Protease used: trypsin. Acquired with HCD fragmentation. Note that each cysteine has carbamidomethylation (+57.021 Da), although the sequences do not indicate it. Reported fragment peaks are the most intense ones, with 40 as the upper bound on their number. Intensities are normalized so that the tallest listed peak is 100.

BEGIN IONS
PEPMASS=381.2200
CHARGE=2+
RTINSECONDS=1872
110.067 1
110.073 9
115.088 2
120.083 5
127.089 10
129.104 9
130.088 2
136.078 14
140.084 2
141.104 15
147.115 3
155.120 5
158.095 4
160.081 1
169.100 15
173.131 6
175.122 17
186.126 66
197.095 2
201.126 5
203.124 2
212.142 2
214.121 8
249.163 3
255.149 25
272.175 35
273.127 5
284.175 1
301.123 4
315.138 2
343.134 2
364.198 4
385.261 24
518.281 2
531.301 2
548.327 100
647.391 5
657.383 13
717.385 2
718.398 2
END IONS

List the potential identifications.
#1 NVYLPR 0.90

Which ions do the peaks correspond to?
imm. Y = 136.078, y1-NH3 = 158.095, y1 = 175.122, a2 = 186.126, b2-NH3 = 197.095, b2 = 214.121, y2-NH3 = 255.149, y2 = 272.175, y3 = 385.261, y4-NH3 = 531.301, y4 = 548.327, y5 = 647.391